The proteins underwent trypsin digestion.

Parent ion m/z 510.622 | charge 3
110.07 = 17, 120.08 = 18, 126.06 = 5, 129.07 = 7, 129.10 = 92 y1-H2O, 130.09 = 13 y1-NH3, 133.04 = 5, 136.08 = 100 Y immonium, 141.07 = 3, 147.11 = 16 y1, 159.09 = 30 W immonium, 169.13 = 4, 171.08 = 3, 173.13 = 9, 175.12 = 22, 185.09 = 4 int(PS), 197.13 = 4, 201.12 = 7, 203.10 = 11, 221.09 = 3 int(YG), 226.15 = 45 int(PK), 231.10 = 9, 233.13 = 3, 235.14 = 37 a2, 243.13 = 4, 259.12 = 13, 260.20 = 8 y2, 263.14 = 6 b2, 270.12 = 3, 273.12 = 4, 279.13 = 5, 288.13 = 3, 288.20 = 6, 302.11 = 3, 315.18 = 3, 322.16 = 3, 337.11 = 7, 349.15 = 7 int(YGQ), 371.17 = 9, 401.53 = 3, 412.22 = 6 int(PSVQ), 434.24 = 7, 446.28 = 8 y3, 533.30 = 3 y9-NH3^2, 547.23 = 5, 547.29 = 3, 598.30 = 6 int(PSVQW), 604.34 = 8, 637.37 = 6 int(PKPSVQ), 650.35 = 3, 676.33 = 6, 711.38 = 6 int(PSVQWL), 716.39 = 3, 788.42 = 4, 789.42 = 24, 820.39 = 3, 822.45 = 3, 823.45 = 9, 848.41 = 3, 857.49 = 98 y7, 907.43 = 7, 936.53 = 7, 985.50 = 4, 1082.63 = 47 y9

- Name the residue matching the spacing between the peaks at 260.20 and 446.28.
  Observed difference: 186.08. Matching residue: tryptophan (W). Residue mass: 186.08.

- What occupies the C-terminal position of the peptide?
  K (lysine).

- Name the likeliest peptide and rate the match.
  VYGQPKPSVQWLK, 99%